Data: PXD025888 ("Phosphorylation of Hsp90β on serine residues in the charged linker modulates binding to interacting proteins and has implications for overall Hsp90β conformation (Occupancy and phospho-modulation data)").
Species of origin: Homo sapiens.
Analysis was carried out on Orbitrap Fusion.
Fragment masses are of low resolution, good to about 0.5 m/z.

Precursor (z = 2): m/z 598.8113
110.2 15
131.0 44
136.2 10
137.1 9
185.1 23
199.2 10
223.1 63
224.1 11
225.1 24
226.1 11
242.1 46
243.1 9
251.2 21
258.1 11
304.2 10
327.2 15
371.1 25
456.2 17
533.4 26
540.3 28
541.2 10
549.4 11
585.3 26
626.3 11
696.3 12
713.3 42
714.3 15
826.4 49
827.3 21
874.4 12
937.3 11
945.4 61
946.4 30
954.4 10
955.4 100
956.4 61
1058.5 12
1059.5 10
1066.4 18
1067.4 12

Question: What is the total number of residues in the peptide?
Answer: 10 amino acid residues.

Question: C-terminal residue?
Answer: Arginine, symbol R.

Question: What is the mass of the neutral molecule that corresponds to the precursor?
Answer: Neutral mass = 2 × (m/z − 1.00728) = 1195.608 Da.

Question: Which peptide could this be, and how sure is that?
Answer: LQELQEEAAR[Label:13C(6)15N(4)]
Match confidence: confident

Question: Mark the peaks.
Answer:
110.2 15 ?
131.0 44 ?
136.2 10 ?
137.1 9 ?
185.1 23 y1
199.2 10 ?
223.1 63 ?
224.1 11 ?
225.1 24 b2-NH3
226.1 11 ?
242.1 46 b2
243.1 9 ?
251.2 21 ?
258.1 11 ?
304.2 10 ?
327.2 15 y3
371.1 25 b3
456.2 17 y4
533.4 26 y9-H2O²⁺
540.3 28 ?
541.2 10 ?
549.4 11 ?
585.3 26 y5
626.3 11 ?
696.3 12 y6-NH3
713.3 42 y6
714.3 15 y6 13C
826.4 49 y7
827.3 21 y7 13C
874.4 12 ?
937.3 11 ?
945.4 61 ?
946.4 30 ?
954.4 10 ?
955.4 100 y8
956.4 61 y8 13C
1058.5 12 ?
1059.5 10 ?
1066.4 18 ?
1067.4 12 ?

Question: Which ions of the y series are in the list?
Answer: y1, y3, y4, y5, y6, y7 and y8.

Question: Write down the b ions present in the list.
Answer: b2 and b3.